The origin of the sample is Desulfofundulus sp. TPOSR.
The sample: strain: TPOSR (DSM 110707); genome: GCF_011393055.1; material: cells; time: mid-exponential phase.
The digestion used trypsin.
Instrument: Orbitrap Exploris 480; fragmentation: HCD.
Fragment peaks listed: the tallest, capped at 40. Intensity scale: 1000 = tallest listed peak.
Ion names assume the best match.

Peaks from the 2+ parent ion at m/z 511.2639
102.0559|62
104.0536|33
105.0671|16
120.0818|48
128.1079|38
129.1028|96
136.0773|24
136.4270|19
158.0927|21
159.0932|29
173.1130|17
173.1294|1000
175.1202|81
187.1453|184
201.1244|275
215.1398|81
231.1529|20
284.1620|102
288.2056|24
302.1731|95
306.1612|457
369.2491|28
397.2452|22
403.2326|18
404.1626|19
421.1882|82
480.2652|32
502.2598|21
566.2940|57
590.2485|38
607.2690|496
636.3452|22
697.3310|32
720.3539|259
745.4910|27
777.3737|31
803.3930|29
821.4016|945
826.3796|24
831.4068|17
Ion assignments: 175.1202 = y1 +R | 306.1612 = y2 +M | 421.1882 = y3 +D | 607.2690 = y4 +W | 720.3539 = y5 +L | 821.4016 = y6 +T | 201.1244 = b2 +SI | 302.1731 = b3 +T | 158.0927 = y1-NH3 | 404.1626 = y3-NH3 | 590.2485 = y4-NH3 | 803.3930 = y6-H2O | 284.1620 = b3-H2O | 397.2452 = b4-H2O | 173.1294 = a2 | 502.2598 = precursor-H2O++ | 187.1453 = internal IT-CO | 215.1398 = internal IT | 104.0536 = imm(M) | 159.0932 = imm(W)
Possible sequences:
  SITLWDMR 99%
Modified residues: none
Molecular formula: C45H72N12O13S
Mass error: +6.8 ppm
Matched intensity: 87%
Backbone bonds with an ion: 6 of 7
Source protein: sulfate adenylyltransferase (SAMN02745219_03055, A0A1M6L4S9)
Observed mass: 1020.513 Da